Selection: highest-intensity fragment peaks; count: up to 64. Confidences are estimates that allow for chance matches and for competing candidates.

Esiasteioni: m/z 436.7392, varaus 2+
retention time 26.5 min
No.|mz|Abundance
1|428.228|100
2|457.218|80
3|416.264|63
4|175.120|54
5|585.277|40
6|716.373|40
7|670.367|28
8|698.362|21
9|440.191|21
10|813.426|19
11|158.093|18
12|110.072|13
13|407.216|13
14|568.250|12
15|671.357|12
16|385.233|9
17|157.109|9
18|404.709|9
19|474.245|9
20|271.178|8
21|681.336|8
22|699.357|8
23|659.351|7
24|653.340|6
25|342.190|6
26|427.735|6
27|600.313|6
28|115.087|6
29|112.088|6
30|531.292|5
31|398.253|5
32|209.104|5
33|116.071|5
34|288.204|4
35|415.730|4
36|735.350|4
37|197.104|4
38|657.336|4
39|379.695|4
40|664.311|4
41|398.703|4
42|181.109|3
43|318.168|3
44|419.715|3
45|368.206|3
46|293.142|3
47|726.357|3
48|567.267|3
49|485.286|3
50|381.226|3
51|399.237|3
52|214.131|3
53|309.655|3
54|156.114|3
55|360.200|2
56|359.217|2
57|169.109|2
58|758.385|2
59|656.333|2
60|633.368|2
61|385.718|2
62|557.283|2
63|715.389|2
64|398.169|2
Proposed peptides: {"RGQDQLR": "99%"}
Formula: C34H61N15O12; Theoretical neutral mass: 871.4624 Da; Mass error: +1.6 ppm; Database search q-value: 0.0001; Protein match: Protein HflK (hflK, Q2K6H0); Position in protein: 46-52; Precursor neutral mass: 871.464 Da; Order taken from the database: none
Annotated peaks:
112.088  imm. R-NH3
157.109  y1-H2O
158.093  y1-NH3
175.120  y1
197.104  b2-NH3
214.131  b2
271.178  y2-NH3
288.204  y2
293.142  b5(2+)
342.190  b3
398.253  y3-H2O
399.237  y3-NH3
416.264  y3
427.735  parent-H2O(2+)
428.228  parent-NH3(2+)
440.191  b4-NH3
457.218  b4
531.292  y4
557.283  a5
567.267  b5-H2O
568.250  b5-NH3
585.277  b5
659.351  y5
670.367  a6
681.336  b6-NH3
698.362  b6
716.373  y6

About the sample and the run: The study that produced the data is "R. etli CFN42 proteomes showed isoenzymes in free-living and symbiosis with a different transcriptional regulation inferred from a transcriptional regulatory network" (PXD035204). The origin of the sample is Rhizobium etli CFN 42. Recorded for this sample: strain: CFN42; material: free-living cells; setting: free-living culture; time: 6 h growth; medium: minimal medium with ammonium chloride and succinate. Protease: trypsin. The fragmentation method was HCD, and the measurements were made on LTQ.